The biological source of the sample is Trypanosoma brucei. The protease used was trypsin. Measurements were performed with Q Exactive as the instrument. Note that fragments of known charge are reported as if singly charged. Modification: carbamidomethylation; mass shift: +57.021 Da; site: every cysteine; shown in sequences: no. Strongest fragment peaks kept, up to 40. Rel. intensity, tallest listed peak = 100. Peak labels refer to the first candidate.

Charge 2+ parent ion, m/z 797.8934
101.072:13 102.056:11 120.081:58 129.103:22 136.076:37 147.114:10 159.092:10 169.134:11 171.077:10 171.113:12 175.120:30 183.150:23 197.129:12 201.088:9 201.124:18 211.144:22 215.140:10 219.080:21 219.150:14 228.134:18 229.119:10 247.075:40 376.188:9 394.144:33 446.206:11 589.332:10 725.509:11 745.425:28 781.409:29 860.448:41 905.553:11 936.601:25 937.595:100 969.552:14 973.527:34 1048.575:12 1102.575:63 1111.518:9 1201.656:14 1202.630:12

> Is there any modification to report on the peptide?
Modifications to report: none.

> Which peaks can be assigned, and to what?
1102.575 is y10, 120.081 is imm. F, 860.448 is y8, 247.075 is b2, 973.527 is y9, 394.144 is b3, 175.120 is y1, 745.425 is y7, 219.080 is a2, 201.124 is VE-CO internal, 197.129 is LT-H2O internal, 102.056 is imm. E, 589.332 is y5, 229.119 is VE internal, 215.140 is LT internal, 201.088 is EA internal, 376.188 is FVE internal

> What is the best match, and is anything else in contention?
DMFVEIDGVEALTR - 0.99

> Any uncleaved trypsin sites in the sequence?
No missed cleavages.

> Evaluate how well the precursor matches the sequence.
Theoretical m/z 797.8927; mass error +0.9 ppm.